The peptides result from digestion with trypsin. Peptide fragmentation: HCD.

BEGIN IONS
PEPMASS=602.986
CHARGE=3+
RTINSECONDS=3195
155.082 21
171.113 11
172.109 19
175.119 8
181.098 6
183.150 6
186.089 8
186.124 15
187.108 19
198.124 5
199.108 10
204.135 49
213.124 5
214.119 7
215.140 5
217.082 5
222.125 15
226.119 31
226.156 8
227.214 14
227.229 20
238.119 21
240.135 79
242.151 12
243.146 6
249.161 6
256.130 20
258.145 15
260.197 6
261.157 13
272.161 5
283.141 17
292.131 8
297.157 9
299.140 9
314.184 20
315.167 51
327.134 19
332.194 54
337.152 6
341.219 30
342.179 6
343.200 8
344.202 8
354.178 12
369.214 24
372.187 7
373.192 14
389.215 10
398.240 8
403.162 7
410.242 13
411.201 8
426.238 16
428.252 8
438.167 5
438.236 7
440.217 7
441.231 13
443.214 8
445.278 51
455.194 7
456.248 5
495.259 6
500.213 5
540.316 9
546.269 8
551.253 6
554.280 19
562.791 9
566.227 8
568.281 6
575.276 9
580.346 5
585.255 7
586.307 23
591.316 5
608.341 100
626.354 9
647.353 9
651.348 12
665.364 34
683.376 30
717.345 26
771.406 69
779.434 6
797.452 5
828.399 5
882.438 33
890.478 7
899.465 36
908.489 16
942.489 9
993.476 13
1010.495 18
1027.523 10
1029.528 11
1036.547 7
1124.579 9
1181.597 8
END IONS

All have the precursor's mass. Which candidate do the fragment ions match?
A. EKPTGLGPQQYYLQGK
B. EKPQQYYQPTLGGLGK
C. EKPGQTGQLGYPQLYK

A, that is, EKPTGLGPQQYYLQGK. Totals of matched b and y ions: 16 for A, 3 for B and 1 for C.

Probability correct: 99%
Matched peaks:
155.082 → internal-GP
171.113 → internal-GL
181.098 → internal-PT-H2O
186.089 → internal-QG
186.124 → y2-H2O
187.108 → y2-NH3
198.124 → internal-PQ-CO
199.108 → internal-PT
204.135 → y2
226.119 → internal-PQ
226.156 → internal-KP
238.119 → internal-PTG-H2O
240.135 → b2-H2O
242.151 → internal-LQ
256.130 → internal-PTG
258.145 → b2
272.161 → internal-TGL
283.141 → internal-GPQ
292.131 → internal-QY
299.140 → internal-YY-CO
314.184 → y3-H2O
315.167 → y3-NH3
327.134 → internal-YY
332.194 → y3
354.178 → internal-PQQ
369.214 → internal-PTGL
411.201 → internal-GPQQ
426.238 → internal-PTGLG
428.252 → y4-NH3
438.236 → b4-H2O
440.217 → internal-YYL
445.278 → y4
455.194 → internal-QYY
456.248 → b4
495.259 → b5-H2O
554.280 → y9-NH3++
562.791 → y9++
568.281 → internal-QYYL
591.316 → y5-NH3
608.341 → y5
626.354 → b6
665.364 → b7-H2O
683.376 → b7
771.406 → y6
882.438 → y7-NH3
890.478 → b9-H2O
899.465 → y7
908.489 → b9
1010.495 → y8-NH3
1027.523 → y8
1036.547 → b10
1124.579 → y9
1181.597 → y10